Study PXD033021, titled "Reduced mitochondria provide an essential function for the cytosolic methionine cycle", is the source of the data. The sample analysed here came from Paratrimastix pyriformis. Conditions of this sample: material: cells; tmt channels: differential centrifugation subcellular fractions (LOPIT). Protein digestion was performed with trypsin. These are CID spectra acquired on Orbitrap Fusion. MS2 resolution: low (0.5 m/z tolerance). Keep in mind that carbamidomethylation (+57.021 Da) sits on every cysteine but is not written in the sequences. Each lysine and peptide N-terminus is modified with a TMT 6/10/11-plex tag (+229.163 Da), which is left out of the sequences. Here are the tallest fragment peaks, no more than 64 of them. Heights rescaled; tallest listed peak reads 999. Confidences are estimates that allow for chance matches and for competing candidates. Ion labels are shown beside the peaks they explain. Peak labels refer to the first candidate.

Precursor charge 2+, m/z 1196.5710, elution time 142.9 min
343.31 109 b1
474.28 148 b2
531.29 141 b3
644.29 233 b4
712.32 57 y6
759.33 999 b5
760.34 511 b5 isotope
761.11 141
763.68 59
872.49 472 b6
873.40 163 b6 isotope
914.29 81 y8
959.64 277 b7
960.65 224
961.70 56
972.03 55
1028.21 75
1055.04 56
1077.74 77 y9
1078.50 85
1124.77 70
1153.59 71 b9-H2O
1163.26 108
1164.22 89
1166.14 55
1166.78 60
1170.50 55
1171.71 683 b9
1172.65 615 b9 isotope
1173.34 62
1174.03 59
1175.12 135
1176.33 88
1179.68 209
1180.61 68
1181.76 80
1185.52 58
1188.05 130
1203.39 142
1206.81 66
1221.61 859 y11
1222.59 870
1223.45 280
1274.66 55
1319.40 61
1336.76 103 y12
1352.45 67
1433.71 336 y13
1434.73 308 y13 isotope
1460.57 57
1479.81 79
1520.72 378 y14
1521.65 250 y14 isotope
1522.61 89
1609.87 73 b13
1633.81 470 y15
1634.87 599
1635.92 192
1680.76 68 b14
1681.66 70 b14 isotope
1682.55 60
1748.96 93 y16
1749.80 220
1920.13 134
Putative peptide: IMGLDISPDGSYMATSSFDR 99%
Elemental formula: C100[13C]4H163N24[15N]O35S2
Calculated mass: 2391.1289 Da
Precursor mass error: -0.6 ppm
Intensity explained: 60%
Cleavages seen: 13 of 19
Organism: Paratrimastix pyriformis
Measured neutral mass: 2391.127 Da
Order taken from the database: G10-S11, T15-R20